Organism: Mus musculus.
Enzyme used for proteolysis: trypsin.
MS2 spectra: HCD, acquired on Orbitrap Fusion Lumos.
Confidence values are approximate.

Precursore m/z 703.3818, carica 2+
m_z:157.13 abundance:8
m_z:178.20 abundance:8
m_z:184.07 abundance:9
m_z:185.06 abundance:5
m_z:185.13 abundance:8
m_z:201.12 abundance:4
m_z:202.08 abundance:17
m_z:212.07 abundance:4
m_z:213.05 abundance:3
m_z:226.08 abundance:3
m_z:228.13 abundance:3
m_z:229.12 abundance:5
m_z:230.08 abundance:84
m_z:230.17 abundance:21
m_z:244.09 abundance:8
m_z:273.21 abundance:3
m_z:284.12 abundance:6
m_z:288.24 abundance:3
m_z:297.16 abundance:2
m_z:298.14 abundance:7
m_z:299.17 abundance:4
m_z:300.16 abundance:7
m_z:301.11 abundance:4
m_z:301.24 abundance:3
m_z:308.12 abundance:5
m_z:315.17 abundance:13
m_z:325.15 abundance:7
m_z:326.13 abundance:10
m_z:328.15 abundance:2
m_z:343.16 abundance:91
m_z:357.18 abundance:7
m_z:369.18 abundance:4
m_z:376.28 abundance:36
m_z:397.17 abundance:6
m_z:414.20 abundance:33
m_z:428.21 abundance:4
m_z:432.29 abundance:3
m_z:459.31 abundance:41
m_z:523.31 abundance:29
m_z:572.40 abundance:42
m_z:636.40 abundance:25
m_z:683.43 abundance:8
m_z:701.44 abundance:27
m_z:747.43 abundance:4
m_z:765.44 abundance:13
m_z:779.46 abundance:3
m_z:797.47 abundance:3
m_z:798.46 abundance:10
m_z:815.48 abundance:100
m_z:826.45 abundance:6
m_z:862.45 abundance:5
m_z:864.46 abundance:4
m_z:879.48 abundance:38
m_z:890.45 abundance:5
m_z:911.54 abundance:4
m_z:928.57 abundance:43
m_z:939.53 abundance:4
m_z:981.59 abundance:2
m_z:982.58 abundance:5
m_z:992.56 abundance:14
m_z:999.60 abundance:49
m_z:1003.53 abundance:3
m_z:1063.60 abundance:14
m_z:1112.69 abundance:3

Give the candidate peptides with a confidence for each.
NDIAINELM(ox)K(tmt)
Probability correct: 0.99

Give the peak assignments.
157.13 int. IA-CO; 185.13 int. IA; 201.12 int. DI-CO; 202.08 a2; 212.07 b2-H2O; 213.05 b2-NH3; 226.08 int. NE-H2O; 228.13 int. IN; 229.12 int. DI; 230.08 b2; 230.17 cleaved tag; 244.09 int. NE; 299.17 int. AIN; 300.16 int. DIA; 315.17 a3; 325.15 b3-H2O; 326.13 b3-NH3; 343.16 b3; 357.18 int. INE; 376.28 y1; 397.17 b4-NH3; 414.20 b4; 428.21 int. AINE; 459.31 y2-CH4SO; 523.31 y2; 572.40 y3-CH4SO; 636.40 y3; 701.44 y4-CH4SO; 747.43 y4-H2O; 765.44 y4; 815.48 y5-CH4SO; 862.45 y5-NH3; 879.48 y5; 928.57 y6-CH4SO; 992.56 y6; 999.60 y7-CH4SO; 1063.60 y7; 1112.69 y8-CH4SO

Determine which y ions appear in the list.
y1, y2, y3, y4, y5, y6 and y7.